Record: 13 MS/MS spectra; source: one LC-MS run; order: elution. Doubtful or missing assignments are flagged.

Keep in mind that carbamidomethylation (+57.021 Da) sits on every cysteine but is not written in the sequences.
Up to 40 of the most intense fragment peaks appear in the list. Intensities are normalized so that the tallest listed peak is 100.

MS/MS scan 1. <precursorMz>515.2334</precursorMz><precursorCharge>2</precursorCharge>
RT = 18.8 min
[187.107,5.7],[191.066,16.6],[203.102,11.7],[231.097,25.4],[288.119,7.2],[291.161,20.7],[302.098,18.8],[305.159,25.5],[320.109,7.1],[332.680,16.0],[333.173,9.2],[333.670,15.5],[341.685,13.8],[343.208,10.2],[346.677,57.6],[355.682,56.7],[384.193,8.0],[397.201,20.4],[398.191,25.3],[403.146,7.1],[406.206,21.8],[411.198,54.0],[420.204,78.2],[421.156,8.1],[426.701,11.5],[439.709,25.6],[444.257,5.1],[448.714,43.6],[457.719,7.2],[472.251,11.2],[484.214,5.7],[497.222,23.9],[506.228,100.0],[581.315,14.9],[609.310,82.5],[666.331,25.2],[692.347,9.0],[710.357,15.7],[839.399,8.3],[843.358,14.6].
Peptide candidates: none found

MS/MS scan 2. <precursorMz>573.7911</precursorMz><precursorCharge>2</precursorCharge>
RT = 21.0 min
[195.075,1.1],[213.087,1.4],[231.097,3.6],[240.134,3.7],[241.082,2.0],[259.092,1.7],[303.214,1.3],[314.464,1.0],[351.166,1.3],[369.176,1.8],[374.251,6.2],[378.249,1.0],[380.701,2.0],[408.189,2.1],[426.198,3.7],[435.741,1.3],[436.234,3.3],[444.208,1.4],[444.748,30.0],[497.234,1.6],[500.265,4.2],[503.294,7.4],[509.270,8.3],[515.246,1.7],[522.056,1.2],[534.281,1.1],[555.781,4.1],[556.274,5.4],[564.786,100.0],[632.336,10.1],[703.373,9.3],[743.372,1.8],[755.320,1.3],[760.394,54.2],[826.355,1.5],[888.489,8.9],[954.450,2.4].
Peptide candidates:
1. EEKEAERQK (prob. 60%)
Peak identities: [(231.097, "a2"), (241.082, "b2-18"), (259.092, "b2"), (369.176, "b3-18"), (380.701, "y6^2+"), (435.741, "y7-18^2+"), (436.234, "y7-17^2+"), (444.748, "y7^2+"), (500.265, "y8-18^2+"), (509.270, "y8^2+"), (564.786, "parent-18^2+"), (743.372, "y6-17"), (760.394, "y6"), (888.489, "y7")]

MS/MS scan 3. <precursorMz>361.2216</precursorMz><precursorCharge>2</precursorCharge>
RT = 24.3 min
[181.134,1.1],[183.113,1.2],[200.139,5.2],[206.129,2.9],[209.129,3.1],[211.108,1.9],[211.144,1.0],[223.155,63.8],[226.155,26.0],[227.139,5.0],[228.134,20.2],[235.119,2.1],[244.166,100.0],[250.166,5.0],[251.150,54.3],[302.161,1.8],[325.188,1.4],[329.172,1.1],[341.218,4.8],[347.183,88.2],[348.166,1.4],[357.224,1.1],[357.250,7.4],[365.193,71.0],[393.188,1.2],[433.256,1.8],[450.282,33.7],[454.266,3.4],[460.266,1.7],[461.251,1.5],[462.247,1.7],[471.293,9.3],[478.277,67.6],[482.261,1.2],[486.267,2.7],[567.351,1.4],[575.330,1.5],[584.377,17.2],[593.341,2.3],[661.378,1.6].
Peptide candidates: unknown

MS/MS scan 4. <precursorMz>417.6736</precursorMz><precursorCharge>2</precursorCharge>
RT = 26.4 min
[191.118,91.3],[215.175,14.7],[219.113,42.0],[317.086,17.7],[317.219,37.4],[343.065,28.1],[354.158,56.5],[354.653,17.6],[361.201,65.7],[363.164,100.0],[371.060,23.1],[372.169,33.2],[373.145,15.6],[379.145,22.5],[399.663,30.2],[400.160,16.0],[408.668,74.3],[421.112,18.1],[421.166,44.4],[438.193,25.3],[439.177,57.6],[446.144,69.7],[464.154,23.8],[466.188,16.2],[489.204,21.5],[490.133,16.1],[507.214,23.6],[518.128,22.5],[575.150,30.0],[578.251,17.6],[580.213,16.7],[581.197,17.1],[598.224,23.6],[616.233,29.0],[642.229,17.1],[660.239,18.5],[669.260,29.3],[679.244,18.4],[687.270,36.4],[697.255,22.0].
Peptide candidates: unidentified

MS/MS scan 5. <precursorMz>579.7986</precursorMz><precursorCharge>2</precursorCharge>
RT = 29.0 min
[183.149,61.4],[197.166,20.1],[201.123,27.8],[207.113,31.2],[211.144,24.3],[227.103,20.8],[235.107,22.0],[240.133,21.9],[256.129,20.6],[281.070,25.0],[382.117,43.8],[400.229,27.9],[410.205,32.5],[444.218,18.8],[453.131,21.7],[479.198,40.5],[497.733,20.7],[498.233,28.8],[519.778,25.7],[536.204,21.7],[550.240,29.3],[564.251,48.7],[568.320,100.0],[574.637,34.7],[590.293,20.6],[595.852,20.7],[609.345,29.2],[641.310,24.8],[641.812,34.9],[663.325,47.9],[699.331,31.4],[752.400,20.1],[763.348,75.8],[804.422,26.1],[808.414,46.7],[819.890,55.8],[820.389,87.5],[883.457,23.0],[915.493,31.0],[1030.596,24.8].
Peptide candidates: no reliable match

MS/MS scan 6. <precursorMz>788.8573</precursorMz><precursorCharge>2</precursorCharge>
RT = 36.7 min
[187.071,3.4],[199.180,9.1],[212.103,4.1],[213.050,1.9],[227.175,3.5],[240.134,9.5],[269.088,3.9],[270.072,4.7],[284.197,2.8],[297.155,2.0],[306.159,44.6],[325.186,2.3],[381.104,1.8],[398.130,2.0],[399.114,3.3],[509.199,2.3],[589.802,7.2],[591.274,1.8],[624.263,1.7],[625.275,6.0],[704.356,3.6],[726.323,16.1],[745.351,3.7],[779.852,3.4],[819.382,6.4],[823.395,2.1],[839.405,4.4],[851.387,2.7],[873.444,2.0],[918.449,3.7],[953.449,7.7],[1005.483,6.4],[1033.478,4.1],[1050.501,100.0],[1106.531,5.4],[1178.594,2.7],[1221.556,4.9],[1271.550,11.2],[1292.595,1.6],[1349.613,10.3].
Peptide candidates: not identified

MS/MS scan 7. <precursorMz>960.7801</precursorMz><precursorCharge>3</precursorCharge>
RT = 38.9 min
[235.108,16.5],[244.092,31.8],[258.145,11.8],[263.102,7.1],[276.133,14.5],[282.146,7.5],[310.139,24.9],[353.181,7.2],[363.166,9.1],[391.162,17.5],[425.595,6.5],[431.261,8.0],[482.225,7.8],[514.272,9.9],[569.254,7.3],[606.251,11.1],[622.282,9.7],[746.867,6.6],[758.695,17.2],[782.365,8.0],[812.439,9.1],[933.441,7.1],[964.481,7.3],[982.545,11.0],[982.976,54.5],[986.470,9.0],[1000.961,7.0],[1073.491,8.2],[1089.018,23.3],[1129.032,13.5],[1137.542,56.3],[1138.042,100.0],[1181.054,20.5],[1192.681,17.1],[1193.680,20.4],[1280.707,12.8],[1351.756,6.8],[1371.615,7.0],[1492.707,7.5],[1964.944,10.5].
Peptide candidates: unidentified

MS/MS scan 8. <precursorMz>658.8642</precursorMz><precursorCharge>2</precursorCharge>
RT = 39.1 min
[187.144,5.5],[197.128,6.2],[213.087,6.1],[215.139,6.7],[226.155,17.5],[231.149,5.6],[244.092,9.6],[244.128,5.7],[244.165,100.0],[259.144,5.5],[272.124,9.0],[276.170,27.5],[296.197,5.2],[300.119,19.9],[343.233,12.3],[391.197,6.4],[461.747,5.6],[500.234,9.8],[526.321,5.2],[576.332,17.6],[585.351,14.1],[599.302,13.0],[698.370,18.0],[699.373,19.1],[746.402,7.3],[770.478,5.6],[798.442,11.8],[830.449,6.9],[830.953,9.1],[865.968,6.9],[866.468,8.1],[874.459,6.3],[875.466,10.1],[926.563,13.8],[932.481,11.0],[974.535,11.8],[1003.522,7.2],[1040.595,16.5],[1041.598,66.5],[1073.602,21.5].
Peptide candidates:
1. LTVAWNGSVIEK (prob. 90%)
Chemical formula: C60H97N15O18
Calculated mass: 1315.7136 Da
Bond coverage: 4 of 11
Protein: Phosphotransferase (CTHT_0041180, G0SA67)
Peak identities: [(187.144, "a2"), (197.128, "b2-18"), (215.139, "b2"), (296.197, "b3-18"), (746.402, "y7"), (932.481, "y8"), (1003.522, "y9")]

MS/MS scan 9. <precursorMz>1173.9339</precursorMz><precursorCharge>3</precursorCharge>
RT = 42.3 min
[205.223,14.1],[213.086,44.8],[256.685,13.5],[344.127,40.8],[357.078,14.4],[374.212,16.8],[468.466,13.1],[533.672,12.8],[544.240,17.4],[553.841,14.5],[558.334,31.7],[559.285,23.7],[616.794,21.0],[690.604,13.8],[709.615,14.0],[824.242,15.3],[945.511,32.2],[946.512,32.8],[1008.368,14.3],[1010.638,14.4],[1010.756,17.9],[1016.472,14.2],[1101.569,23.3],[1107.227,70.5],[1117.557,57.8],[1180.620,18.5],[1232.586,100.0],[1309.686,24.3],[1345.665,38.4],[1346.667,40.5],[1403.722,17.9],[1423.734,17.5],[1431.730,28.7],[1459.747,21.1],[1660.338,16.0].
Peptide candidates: unknown

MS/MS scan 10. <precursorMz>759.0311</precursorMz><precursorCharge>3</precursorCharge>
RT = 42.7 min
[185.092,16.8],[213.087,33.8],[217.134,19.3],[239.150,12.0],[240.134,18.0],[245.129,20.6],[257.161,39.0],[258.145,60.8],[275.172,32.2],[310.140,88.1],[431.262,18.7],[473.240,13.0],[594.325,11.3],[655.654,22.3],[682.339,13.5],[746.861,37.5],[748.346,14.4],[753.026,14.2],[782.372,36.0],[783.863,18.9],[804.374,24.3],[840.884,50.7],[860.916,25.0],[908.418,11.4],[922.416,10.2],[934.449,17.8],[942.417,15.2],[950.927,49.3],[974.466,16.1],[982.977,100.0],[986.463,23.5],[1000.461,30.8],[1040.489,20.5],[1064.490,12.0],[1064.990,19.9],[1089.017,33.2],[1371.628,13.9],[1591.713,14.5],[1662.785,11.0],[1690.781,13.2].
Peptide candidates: no confident match

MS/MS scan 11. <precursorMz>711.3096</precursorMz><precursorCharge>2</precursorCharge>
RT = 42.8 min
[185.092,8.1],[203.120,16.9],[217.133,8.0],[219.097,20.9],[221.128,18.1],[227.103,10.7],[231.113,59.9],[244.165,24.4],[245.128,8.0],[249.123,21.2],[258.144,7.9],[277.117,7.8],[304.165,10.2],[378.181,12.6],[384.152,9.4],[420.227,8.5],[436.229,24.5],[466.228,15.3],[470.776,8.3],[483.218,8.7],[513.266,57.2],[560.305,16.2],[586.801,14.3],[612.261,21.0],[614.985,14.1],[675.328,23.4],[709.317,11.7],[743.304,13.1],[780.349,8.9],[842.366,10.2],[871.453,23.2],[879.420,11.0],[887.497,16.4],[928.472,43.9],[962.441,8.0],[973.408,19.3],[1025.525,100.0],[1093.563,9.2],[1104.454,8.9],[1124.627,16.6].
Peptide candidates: none found

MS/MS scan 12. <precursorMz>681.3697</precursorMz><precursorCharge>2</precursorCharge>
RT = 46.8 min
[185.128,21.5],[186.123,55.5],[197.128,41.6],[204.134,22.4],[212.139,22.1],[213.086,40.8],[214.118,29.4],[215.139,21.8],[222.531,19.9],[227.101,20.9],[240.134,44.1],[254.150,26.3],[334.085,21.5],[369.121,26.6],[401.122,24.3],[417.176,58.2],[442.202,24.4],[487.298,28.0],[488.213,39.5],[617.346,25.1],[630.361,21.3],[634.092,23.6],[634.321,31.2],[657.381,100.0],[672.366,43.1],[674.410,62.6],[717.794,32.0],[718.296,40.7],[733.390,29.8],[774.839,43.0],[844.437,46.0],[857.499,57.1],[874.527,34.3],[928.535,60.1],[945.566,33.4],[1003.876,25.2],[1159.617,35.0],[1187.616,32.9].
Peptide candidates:
1. [Acetyl]-STWASLPFRVR (prob. 85%)
Chemical formula: C63H96N18O16
Calculated mass: 1360.7252 Da
Bond coverage: 4 of 10
Protein: Transcription factor regA-like protein (CTHT_0014310, G0S1P2)
Peak identities: [(213.086, "b2-18"), (417.176, "b3"), (488.213, "b4"), (657.381, "y5-17"), (672.366, "parent-18^2+"), (674.410, "y5"), (857.499, "y7-17"), (874.527, "y7"), (928.535, "y8-17"), (945.566, "y8"), (1187.616, "b10")]

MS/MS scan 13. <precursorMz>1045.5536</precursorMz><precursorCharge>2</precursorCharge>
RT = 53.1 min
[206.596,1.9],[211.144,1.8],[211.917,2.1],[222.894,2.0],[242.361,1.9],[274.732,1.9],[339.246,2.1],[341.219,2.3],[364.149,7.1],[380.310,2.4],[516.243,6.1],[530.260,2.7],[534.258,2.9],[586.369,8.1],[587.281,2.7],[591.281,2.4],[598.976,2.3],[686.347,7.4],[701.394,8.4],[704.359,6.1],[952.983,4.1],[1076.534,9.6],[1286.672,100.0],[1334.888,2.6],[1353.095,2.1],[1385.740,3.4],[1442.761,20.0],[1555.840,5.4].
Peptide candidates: no reliable match
Seems to contain ions of: AVSEFLGVPLPYDDVAQLR/2 at m/z 1045.05, with b5 534.258, y5 586.369, y6 701.394, b7 704.359, y9 1076.534, y11 1286.672, y12 1385.740, y13 1442.761, y14 1555.840

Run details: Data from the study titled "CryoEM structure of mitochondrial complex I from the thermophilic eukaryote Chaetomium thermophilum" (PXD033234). The biological material was derived from Thermochaetoides thermophila. Conditions of this sample: material: purified mitochondrial complex I. The enzyme used for digestion was trypsin. Recorded with HCD fragmentation (instrument: Orbitrap Fusion Lumos).